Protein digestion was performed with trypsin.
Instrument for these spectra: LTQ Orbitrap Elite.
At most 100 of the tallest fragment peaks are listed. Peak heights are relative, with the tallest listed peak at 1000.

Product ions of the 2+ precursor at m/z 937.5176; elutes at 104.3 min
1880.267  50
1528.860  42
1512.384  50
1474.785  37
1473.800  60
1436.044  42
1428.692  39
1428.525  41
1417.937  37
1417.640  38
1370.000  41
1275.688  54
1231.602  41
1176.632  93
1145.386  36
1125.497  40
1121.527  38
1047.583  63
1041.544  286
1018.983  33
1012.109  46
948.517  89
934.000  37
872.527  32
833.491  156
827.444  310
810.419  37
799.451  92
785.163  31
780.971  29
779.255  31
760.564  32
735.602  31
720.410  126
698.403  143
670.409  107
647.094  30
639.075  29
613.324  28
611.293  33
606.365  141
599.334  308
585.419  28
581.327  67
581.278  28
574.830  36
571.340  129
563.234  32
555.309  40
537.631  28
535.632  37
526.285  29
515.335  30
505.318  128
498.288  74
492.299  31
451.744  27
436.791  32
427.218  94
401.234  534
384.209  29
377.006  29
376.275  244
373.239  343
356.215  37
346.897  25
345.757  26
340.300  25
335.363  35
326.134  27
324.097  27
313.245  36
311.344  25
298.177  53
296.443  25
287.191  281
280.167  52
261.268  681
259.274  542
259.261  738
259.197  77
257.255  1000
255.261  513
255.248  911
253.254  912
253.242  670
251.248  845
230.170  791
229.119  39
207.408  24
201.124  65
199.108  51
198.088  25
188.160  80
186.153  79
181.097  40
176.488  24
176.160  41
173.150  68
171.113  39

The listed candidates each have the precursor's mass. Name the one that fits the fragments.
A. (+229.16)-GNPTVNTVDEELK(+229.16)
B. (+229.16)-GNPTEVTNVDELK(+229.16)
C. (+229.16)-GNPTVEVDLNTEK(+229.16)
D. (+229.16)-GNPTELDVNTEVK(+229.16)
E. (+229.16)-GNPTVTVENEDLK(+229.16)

(+229.16)-GNPTVEVDLNTEK(+229.16), candidate C. Series b and y, matched ions: 9 for A, 9 for B, 17 for C, 7 for D and 10 for E.

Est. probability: 0.99
Marked peaks:
376.275  y1
505.318  y2
606.365  y3
720.410  y4
833.491  y5
948.517  y6
1047.583  y7
1176.632  y8
1275.688  y9
1473.800  y11
287.191  b1
401.234  b2
498.288  b3
599.334  b4
698.403  b5
827.444  b6
1041.544  b8
384.209  b2-NH3
581.327  b4-H2O
810.419  b6-NH3
259.197  a1
373.239  a2
571.340  a4
670.409  a5
799.451  a6
280.167  int PTV-H2O
298.177  int PTV
427.218  int PTVE
526.285  int PTVEV
230.170  whole tag